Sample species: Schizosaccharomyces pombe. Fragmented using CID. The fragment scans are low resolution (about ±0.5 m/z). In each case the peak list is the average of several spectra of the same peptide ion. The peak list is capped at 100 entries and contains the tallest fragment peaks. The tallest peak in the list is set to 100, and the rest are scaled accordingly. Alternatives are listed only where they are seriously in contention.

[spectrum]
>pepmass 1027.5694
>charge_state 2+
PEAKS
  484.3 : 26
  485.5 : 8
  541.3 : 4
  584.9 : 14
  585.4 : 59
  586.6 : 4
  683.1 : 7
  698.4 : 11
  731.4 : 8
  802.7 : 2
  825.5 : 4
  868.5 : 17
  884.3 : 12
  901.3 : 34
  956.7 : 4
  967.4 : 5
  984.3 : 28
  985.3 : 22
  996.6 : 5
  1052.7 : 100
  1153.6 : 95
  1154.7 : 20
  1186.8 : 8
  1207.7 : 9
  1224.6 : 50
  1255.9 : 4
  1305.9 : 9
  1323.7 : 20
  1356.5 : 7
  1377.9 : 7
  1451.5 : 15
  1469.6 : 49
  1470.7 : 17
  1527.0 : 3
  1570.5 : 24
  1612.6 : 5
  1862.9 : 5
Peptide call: NVDISMAVATPSGLITPVIR, 0.90
Modified residues: none | Formula: C90H156N24O28S | Explained intensity: 91% | Cleavages seen: 9 of 19 | Protein match: Dihydrolipoyllysine-residue acetyltransferase component of pyruvate dehydrogenase complex, mitochondrial (lat1, O59816)
Fragment matches: 484.3 = y(4), 585.4 = y(5), 698.4 = y(6), 868.5 = y(8), 1052.7 = y(10), 1153.6 = y(11), 1224.6 = y(12), 1323.7 = y(13), 1612.6 = y(16), 731.4 = b(7), 901.3 = b(9), 1356.5 = b(14), 1469.6 = b(15), 1570.5 = b(16), 1207.7 = y(12)-NH3, 1305.9 = y(13)-H2O, 1377.9 = y(14)-NH3, 884.3 = b(9)-NH3, 984.3 = b(10)-H2O, 1451.5 = b(15)-H2O, 1862.9 = b(19)-NH3, 586.6 = y(5) M+1, 985.3 = b(10)-H2O M+1, 1154.7 = y(11) M+1, 1470.7 = b(15) M+1